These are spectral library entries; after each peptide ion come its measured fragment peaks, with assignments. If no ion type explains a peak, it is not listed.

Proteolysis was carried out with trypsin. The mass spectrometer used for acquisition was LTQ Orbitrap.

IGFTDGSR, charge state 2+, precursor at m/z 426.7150
120.081   45 (immonium F);
143.118   9 (a2+);
158.092   11 (y1-NH3+);
171.113   13 (b2+);
175.119   35 (y1+);
302.143   6 (y3-NH3+);
319.173   63 (y3+);
535.250   41 (y5+);
682.310   27 (y6+);
721.329   9 (y7-H2O+);
722.318   8 (y7-NH3+);
739.340   100 (y7+)
ID confidence: 0.99

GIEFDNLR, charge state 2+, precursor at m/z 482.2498
120.081   6 (immonium F);
143.118   98 (a2+);
158.092   2 (y1-NH3+);
171.113   23 (b2+);
175.119   17 (y1+);
200.141   2 (internal NL-CO);
228.135   1 (internal NL);
230.077   4 (internal DN);
263.101   2 (internal FD);
271.178   3 (y2-NH3+);
288.203   8 (y2+);
300.156   3 (b3+);
374.136   3 (internal EFD-H2O);
377.145   3 (internal FDN);
385.220   6 (y3-NH3+);
392.149   1 (internal EFD);
402.247   37 (y3+);
500.247   9 (y4-NH3+);
517.274   29 (y4+);
647.319   3 (y5-NH3+);
664.343   62 (y5+);
775.375   17 (y6-H2O+);
793.386   100 (y6+)
ID confidence: 0.99

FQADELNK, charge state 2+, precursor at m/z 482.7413
120.081   100 (immonium F);
129.102   67 (y1-H2O+);
130.086   15 (y1-NH3+);
147.113   28 (y1+);
259.105   8 (b2-NH3+);
261.154   28 (y2+);
316.116   26 (internal ADE);
374.242   12 (y3+);
429.195   9 (internal ADEL);
503.282   12 (y4+);
591.247   27 (b5+);
618.304   17 (y5+);
689.357   43 (y6+);
704.314   58 (b6+);
800.376   22 (y7-NH3+)
ID confidence: 0.99

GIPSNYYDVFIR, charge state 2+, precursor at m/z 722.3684
136.076   10 (immonium Y);
143.118   25 (a2+);
157.098   22 (internal PS-CO);
158.093   3 (y1-NH3+);
167.081   8 (internal PS-H2O);
171.113   7 (b2+);
175.117   16 (y1+);
185.093   24 (internal PS);
202.084   5 (internal SN);
211.145   7 (internal IP);
281.124   18 (internal PSN-H2O);
288.203   6 (y2+);
299.133   28 (internal PSN);
435.275   14 (y3+);
462.202   8 (internal PSNY);
534.342   50 (y4+);
628.805   7 (y10-NH3++);
637.321   15 (y10++);
649.366   35 (y5+);
812.432   75 (y6+);
975.492   50 (y7+);
1072.510   11 (y8-NH3+);
1089.541   66 (y8+);
1158.581   9 (y9-H2O+);
1159.554   14 (y9-NH3+);
1176.578   100 (y9+);
1273.629   40 (y10+)
ID confidence: 0.99

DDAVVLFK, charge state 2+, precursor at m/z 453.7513
120.081   28 (immonium F);
129.102   26 (y1-H2O+);
130.085   15 (y1-NH3+);
147.113   42 (y1+);
199.144   22 (internal VV);
203.068   60 (a2+);
213.161   21 (internal VL);
231.060   100 (b2+);
270.181   34 (internal AVV);
294.181   92 (y2+);
302.101   38 (b3+);
401.167   16 (b4+);
407.266   63 (y3+);
506.342   51 (y4+);
605.407   36 (y5+);
676.443   33 (y6+)
ID confidence: 0.99

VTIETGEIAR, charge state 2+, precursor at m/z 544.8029
173.129   26 (a2+);
175.120   13 (y1+);
183.114   12 (b2-H2O+);
187.073   2 (internal GE);
187.144   22 (internal TI-CO);
197.128   3 (internal TI-H2O);
201.124   23 (b2+);
215.139   21 (internal TI);
225.125   3 (internal IE-H2O);
229.128   3 (y2-NH3+);
243.134   12 (internal IE);
246.157   4 (y2+);
288.118   2 (internal ETG);
296.198   14 (b3-H2O+);
344.181   4 (internal TIE);
359.242   10 (y3+);
488.285   3 (y4+);
528.278   5 (y5-NH3+);
628.339   3 (y6-H2O+);
646.353   78 (y6+);
757.388   22 (y7-H2O+);
775.397   100 (y7+);
870.470   4 (y8-H2O+);
888.481   73 (y8+);
989.534   24 (y9+)
ID confidence: 0.99